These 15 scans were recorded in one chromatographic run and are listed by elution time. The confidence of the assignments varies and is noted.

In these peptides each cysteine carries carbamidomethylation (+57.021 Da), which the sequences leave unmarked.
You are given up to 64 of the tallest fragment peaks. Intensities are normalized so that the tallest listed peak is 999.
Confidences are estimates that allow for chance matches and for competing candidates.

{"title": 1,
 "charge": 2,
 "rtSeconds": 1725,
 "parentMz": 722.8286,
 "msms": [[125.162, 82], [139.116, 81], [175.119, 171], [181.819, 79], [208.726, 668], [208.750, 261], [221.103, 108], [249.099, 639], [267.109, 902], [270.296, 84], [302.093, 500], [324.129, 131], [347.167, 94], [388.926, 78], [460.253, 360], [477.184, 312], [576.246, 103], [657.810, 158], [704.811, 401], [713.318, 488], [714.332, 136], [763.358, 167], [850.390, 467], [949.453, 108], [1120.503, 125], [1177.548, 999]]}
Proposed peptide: EHGGNVSSTDLGDR via the M+1 peak
Reliability: 99%
Observed mass: 1443.643 Da (M+1 peak)
Assigned peaks: {"175.119": "y_1", "347.167": "y_3", "460.253": "y_4", "763.358": "y_7", "850.390": "y_8", "949.453": "y_9", "1120.503": "y_11", "1177.548": "y_12", "657.810": "y_13++", "267.109": "b_2", "324.129": "b_3", "249.099": "b_2-H2O", "477.184": "b_5-H2O", "576.246": "b_6-H2O", "713.318": "parent-H2O++"}

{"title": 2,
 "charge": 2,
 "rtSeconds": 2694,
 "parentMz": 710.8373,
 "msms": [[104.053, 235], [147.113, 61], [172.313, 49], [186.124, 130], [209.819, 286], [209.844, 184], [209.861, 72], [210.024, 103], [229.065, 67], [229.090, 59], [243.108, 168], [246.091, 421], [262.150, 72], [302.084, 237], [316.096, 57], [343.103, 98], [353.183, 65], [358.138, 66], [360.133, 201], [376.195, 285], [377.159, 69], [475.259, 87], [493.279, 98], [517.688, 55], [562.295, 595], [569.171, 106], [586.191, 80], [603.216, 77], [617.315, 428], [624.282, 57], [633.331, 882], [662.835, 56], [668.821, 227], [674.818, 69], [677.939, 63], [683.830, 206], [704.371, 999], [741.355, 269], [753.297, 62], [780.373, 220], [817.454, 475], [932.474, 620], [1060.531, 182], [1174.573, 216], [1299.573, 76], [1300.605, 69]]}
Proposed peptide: MNNQDLAASVNSR via the M+1 peak
Reliability: 99%
Observed mass: 1419.660 Da (M+1 peak)
Assigned peaks: {"262.150": "y_2", "376.195": "y_3", "475.259": "y_4", "562.295": "y_5", "633.331": "y_6", "704.371": "y_7", "817.454": "y_8", "932.474": "y_9", "1060.531": "y_10", "1174.573": "y_11", "246.091": "b_2", "360.133": "b_3", "603.216": "b_5", "229.065": "b_2-NH3", "343.103": "b_3-NH3", "586.191": "b_5-NH3", "229.090": "internal NN", "243.108": "internal NQ", "358.138": "internal NQD", "104.053": "M immonium"}

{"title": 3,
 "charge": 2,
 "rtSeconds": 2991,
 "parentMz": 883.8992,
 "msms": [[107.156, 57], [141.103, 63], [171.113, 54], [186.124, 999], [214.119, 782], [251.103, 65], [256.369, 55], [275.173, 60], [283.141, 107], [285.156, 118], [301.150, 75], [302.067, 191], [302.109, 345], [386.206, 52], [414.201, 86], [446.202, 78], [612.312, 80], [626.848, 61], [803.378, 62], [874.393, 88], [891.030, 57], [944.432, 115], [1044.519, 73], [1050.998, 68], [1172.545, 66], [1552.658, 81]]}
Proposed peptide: NVSYEEVANM(ox)AHEGAK via the M+2 peak
Reliability: 90%
Observed mass: 1765.784 Da (M+2 peak)
Assigned peaks: {"275.173": "y_3", "612.312": "y_6", "944.432": "y_9", "1172.545": "y_11", "214.119": "b_2", "301.150": "b_3", "386.206": "y_4-H2O", "283.141": "b_3-H2O", "446.202": "b_4-H2O", "186.124": "a_2", "874.393": "parent-NH3++", "171.113": "internal VA", "251.103": "internal SY", "285.156": "internal VAN", "414.201": "internal EVAN"}

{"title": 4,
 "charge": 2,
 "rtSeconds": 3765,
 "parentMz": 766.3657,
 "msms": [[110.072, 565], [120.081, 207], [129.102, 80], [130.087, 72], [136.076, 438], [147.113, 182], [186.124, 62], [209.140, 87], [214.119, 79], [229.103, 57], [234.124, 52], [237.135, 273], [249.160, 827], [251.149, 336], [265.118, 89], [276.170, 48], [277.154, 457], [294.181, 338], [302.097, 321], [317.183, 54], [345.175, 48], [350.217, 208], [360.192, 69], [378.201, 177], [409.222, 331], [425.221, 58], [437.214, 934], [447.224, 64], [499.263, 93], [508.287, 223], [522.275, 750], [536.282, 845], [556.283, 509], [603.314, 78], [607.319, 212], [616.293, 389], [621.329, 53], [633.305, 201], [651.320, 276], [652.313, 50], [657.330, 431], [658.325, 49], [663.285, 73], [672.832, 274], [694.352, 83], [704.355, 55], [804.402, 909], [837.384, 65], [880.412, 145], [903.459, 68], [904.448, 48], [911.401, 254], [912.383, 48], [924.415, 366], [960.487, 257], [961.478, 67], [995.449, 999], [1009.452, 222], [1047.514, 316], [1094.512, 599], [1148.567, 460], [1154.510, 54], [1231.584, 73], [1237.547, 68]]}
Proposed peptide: ADIHVASADEPMFK via the M+1 peak
Reliability: 99%
Observed mass: 1530.717 Da (M+1 peak)
Assigned peaks: {"147.113": "y_1", "294.181": "y_2", "425.221": "y_3", "522.275": "y_4", "651.320": "y_5", "837.384": "y_7", "924.415": "y_8", "995.449": "y_9", "1094.512": "y_10", "1231.584": "y_11", "616.293": "y_11++", "672.832": "y_12++", "437.214": "b_4", "536.282": "b_5", "607.319": "b_6", "694.352": "b_7", "880.412": "b_9", "1009.452": "b_10", "1237.547": "b_12", "129.102": "y_1-H2O", "130.087": "y_1-NH3", "276.170": "y_2-H2O", "277.154": "y_2-NH3", "633.305": "y_5-H2O", "409.222": "a_4", "508.287": "a_5", "209.140": "internal HV-CO", "237.135": "internal HV", "251.149": "internal IH", "350.217": "internal IHV", "110.072": "H immonium", "120.081": "F immonium"}

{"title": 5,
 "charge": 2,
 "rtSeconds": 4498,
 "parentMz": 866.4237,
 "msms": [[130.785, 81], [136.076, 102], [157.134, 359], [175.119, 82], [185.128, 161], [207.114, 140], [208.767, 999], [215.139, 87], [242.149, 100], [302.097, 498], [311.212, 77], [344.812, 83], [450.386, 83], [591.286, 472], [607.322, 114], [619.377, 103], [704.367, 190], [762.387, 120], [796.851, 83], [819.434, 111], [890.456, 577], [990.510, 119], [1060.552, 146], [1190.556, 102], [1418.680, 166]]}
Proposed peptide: AIEN(deam)GADGIWISNTGGR
Reliability: 80%
Lower-ranked matches: AIENGADGIWISNTGGR via the M+1 peak 10%
Deamidation and a 13C precursor both add about 1 Da.
Observed mass: 1730.833 Da
Assigned peaks for the first candidate: {"175.119": "y_1", "591.286": "y_6", "704.367": "y_7", "1060.552": "y_10", "185.128": "b_2", "157.134": "a_2", "302.097": "internal EN(deam)G"}

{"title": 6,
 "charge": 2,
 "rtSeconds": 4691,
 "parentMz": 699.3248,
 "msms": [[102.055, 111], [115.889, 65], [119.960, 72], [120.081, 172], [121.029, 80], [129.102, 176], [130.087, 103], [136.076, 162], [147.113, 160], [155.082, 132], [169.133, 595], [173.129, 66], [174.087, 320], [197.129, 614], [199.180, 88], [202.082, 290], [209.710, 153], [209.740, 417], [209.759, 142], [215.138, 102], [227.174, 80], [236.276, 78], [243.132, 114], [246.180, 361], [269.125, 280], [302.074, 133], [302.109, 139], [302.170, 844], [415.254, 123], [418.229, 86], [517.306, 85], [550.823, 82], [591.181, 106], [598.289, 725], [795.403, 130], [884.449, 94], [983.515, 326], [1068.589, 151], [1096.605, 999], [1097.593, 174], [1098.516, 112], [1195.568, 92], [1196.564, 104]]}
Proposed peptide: NSPGNMFMVGDVK via the M+2 peak
Reliability: 98%
Observed mass: 1396.635 Da (M+2 peak)
Assigned peaks: {"147.113": "y_1", "246.180": "y_2", "418.229": "y_4", "517.306": "y_5", "795.403": "y_7", "202.082": "b_2", "129.102": "y_1-H2O", "130.087": "y_1-NH3", "174.087": "a_2", "120.081": "F immonium"}

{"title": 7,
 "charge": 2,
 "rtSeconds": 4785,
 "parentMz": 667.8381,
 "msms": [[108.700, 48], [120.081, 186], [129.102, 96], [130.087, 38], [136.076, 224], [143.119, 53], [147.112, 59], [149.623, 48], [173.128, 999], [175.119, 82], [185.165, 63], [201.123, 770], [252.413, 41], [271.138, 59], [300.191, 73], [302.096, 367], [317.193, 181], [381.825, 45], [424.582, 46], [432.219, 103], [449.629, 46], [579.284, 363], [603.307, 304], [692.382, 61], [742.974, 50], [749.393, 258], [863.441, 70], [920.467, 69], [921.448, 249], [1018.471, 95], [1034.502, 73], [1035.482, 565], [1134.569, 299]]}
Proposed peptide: SIVN(deam)GNGIFDAAR
Reliability: 75%
Lower-ranked matches: SIVNGN(deam)GIFDAAR 20%
The site of the modification is ambiguous.
Observed mass: 1333.662 Da
Assigned peaks for the first candidate: {"175.119": "y_1", "317.193": "y_3", "432.219": "y_4", "579.284": "y_5", "749.393": "y_7", "863.441": "y_8", "920.467": "y_9", "1035.482": "y_10", "201.123": "b_2", "300.191": "b_3", "1018.471": "b_10", "173.128": "a_2", "120.081": "F immonium"}

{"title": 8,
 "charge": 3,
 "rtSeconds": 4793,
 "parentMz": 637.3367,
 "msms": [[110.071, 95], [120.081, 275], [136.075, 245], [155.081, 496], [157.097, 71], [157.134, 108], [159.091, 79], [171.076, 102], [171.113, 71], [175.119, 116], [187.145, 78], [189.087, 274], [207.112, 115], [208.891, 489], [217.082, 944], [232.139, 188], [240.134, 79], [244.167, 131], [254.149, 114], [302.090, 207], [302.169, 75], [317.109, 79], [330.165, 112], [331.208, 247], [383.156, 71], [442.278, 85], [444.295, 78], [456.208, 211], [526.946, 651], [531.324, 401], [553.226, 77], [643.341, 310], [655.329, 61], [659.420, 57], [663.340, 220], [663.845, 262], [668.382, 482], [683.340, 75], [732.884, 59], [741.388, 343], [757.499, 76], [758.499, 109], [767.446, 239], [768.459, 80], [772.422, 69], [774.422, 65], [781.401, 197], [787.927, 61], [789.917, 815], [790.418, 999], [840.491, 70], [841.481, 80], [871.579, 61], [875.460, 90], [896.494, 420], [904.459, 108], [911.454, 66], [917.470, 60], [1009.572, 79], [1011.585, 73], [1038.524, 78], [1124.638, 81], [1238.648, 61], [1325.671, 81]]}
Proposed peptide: TDIPGVSDNIEVHSIVGR via the M+2 peak
Reliability: 99%
Observed mass: 1908.988 Da (M+2 peak)
Assigned peaks: {"175.119": "y_1", "232.139": "y_2", "331.208": "y_3", "444.295": "y_4", "531.324": "y_5", "668.382": "y_6", "767.446": "y_7", "896.494": "y_8", "1009.572": "y_9", "1238.648": "y_11", "1325.671": "y_12", "663.340": "y_12++", "741.388": "y_14++", "789.917": "y_15++", "526.946": "y_15+++", "217.082": "b_2", "330.165": "b_3", "732.884": "y_14-NH3++", "781.401": "y_15-NH3++", "189.087": "a_2", "302.169": "a_3", "155.081": "internal PG", "157.097": "internal GV", "254.149": "internal PGV", "317.109": "internal SDN", "456.208": "internal PGVSD", "110.071": "H immonium", "663.845": "y_12++ iso1", "790.418": "y_15++ iso1"}

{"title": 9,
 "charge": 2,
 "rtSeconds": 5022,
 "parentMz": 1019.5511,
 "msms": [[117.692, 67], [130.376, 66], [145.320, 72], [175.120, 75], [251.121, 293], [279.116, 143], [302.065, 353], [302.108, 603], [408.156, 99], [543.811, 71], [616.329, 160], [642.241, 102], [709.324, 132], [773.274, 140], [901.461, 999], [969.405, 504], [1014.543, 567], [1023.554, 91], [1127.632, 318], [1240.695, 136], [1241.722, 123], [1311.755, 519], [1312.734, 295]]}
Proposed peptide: AVNNNGGVALILPTSPAETAK via the M+1 peak
Reliability: 85%
Observed mass: 2037.088 Da (M+1 peak)
Assigned peaks: {"616.329": "y_6", "901.461": "y_9", "1014.543": "y_10", "1127.632": "y_11", "1240.695": "y_12", "1311.755": "y_13", "1023.554": "b_11", "709.324": "b_8-NH3"}

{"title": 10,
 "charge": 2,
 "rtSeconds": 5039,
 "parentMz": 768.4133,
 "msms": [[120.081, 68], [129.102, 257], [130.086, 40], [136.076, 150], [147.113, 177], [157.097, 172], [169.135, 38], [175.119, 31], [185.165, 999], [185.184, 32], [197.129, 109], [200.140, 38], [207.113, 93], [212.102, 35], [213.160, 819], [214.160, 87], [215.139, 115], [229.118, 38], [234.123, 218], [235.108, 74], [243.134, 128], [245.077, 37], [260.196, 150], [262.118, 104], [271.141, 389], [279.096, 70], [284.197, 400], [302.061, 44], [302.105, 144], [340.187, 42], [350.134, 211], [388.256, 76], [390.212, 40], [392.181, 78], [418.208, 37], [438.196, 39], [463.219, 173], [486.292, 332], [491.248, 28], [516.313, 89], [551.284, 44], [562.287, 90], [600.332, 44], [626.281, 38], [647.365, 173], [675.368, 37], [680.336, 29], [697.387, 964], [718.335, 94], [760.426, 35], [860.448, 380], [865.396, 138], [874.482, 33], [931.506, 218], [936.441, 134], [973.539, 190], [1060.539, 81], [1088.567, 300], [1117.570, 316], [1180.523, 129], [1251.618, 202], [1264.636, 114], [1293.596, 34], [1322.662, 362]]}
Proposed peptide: VIAYDLYPNPELK via the M+1 peak
Reliability: 99%
Observed mass: 1534.812 Da (M+1 peak)
Assigned peaks: {"147.113": "y_1", "260.196": "y_2", "486.292": "y_4", "600.332": "y_5", "697.387": "y_6", "860.448": "y_7", "973.539": "y_8", "1088.567": "y_9", "1251.618": "y_10", "1322.662": "y_11", "213.160": "b_2", "284.197": "b_3", "562.287": "b_5", "675.368": "b_6", "129.102": "y_1-H2O", "130.086": "y_1-NH3", "340.187": "y_6-H2O++", "185.165": "a_2", "207.113": "internal AY-CO", "212.102": "internal PN", "215.139": "internal EL-CO", "229.118": "internal DL", "235.108": "internal AY", "243.134": "internal EL", "279.096": "internal YD", "350.134": "internal AYD", "392.181": "internal YDL", "438.196": "internal PNPE", "463.219": "internal IAYD", "551.284": "internal PNPEL", "136.076": "Y immonium"}

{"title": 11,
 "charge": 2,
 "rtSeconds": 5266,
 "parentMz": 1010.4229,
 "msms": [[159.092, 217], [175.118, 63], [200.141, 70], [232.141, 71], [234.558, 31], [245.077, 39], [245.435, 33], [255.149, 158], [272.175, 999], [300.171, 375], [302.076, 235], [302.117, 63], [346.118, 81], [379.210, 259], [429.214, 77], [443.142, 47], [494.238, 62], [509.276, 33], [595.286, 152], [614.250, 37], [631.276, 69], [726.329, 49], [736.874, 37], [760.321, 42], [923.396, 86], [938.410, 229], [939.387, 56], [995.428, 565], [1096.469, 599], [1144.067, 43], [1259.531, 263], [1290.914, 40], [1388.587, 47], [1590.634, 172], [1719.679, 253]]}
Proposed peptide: WIESDEYTGPDMTDFGR via the M+1 peak
Reliability: 99%
Observed mass: 2018.831 Da (M+1 peak)
Assigned peaks: {"175.118": "y_1", "232.141": "y_2", "379.210": "y_3", "494.238": "y_4", "595.286": "y_5", "726.329": "y_6", "938.410": "y_8", "995.428": "y_9", "1096.469": "y_10", "1259.531": "y_11", "1388.587": "y_12", "1590.634": "y_14", "1719.679": "y_15", "300.171": "b_2", "429.214": "b_3", "631.276": "b_5", "760.321": "b_6", "923.396": "b_7", "272.175": "a_2", "245.077": "internal DE", "159.092": "W immonium"}

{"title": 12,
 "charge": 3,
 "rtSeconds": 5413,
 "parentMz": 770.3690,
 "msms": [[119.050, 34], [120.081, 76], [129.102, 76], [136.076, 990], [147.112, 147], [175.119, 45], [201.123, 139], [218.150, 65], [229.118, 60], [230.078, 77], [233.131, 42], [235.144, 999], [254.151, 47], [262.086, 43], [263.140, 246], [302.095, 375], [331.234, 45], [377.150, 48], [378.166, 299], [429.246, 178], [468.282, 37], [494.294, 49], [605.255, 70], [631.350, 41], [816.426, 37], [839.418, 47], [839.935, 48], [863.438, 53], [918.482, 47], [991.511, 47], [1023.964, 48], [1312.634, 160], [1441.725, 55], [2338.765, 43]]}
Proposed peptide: YVDIDNFQGTYQMTHYLAK via the M+2 peak
Reliability: 95%
Observed mass: 2308.085 Da (M+2 peak)
Assigned peaks: {"147.112": "y_1", "218.150": "y_2", "331.234": "y_3", "494.294": "y_4", "631.350": "y_5", "863.438": "y_7", "991.511": "y_8", "1312.634": "y_11", "263.140": "b_2", "378.166": "b_3", "129.102": "y_1-H2O", "201.123": "y_2-NH3", "235.144": "a_2", "229.118": "internal DI", "230.078": "internal DN", "120.081": "F immonium", "136.076": "Y immonium"}

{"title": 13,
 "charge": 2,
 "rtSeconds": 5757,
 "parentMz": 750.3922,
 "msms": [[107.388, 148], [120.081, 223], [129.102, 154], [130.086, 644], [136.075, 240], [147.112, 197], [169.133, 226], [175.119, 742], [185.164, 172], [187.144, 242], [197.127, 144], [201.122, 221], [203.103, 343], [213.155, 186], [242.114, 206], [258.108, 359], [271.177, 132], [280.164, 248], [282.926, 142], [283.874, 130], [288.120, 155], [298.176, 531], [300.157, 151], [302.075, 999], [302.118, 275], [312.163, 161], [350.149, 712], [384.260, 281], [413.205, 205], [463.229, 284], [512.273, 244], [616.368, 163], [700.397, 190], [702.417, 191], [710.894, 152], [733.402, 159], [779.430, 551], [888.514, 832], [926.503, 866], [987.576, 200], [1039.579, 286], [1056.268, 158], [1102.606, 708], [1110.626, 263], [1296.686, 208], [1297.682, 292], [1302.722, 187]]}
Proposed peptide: TTGEALFYLNLEK via the M+1 peak
Reliability: 99%
Observed mass: 1498.770 Da (M+1 peak)
Assigned peaks: {"147.112": "y_1", "616.368": "y_5", "779.430": "y_6", "926.503": "y_7", "1039.579": "y_8", "1110.626": "y_9", "1296.686": "y_11", "203.103": "b_2", "129.102": "y_1-H2O", "130.086": "y_1-NH3", "242.114": "b_3-H2O", "258.108": "internal GEA", "288.120": "internal TGE", "120.081": "F immonium", "136.075": "Y immonium", "1297.682": "y_11 iso1"}

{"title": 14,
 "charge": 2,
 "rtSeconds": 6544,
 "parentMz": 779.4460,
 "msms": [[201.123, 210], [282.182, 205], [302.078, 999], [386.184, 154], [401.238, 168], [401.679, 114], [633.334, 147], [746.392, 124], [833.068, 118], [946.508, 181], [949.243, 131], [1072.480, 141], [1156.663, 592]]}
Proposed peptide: ISVTPISIIAAASADK via the M+1 peak
Reliability: 90%
Observed mass: 1556.877 Da (M+1 peak)
Assigned peaks: {"746.392": "y_8", "946.508": "y_10", "1156.663": "y_12", "201.123": "b_2", "401.238": "b_4", "282.182": "b_3-H2O"}

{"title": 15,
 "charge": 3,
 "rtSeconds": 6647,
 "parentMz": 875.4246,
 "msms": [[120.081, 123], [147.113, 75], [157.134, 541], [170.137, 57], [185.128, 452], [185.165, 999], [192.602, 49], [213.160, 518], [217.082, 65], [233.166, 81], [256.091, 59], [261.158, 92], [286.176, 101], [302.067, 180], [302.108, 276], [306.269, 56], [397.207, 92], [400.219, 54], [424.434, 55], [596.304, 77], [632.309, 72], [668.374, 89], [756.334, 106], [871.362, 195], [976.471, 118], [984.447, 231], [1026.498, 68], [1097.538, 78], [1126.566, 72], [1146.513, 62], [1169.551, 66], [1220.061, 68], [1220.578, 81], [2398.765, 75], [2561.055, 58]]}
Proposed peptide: ALTN(deam)GDVDLNAFQHYAFLNAWNK via the M+1 peak
Reliability: 50%
Lower-ranked matches: ALTNGDVDLN(deam)AFQHYAFLNAWNK via the M+1 peak 30%; ALTNGDVDLNAFQ(deam)HYAFLNAWNK via the M+1 peak 10%
Observed mass: 2623.252 Da (M+1 peak)
Assigned peaks for the first candidate: {"147.113": "y_1", "261.158": "y_2", "632.309": "y_5", "1126.566": "y_9", "976.471": "y_16++", "1169.551": "y_20++", "1220.061": "y_21++", "185.128": "b_2", "286.176": "b_3", "157.134": "a_2", "120.081": "F immonium"}

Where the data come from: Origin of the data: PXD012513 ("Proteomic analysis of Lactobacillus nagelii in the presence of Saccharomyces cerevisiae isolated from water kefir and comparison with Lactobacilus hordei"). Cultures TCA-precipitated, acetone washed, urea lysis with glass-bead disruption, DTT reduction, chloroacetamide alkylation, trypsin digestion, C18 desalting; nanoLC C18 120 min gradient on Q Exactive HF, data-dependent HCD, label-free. Sample conditions: organism: Liquorilactobacillus hordei; strain: TMW 1.1822; material: whole culture cells; treatment: none (single culture); time: 10 hour; medium: water kefir medium. Digested with trypsin. Which instrument and fragmentation? Q Exactive HF and HCD.